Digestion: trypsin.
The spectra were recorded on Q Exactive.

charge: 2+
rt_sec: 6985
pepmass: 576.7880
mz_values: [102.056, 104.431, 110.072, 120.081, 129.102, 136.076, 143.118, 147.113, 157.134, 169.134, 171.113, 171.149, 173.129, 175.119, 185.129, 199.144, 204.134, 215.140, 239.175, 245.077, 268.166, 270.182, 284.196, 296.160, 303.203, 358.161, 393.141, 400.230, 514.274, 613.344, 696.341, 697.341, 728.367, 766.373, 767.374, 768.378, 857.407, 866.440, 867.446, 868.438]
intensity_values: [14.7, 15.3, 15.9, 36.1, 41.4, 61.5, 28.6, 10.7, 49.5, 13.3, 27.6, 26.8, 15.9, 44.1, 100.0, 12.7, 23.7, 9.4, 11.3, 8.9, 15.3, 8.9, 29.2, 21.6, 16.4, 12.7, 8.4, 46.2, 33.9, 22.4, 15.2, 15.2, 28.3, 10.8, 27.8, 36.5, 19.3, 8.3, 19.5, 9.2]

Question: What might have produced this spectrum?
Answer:
1. [Gln->pyro-Glu]-QAIEDVNPQR (prob. 0.99)

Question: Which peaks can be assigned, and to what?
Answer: y(1) = 175.119, y(3) = 400.230, y(4) = 514.274, y(5) = 613.344, y(6) = 728.367, y(7) = 857.407, b(3) = 296.160, a(3) = 268.166, int. IED = 358.161, immonium E = 102.056

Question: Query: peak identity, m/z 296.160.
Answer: m/z 296.160: b(3), the first 3 residues (QAI), charge 1+.

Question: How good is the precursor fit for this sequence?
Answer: The theoretical m/z is 576.7858, which gives an error of +3.8 ppm.

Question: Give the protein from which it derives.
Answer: D-threonate 4-phosphate dehydrogenase (pdxA2, A0A0H3LQK8), residues 182 to 191.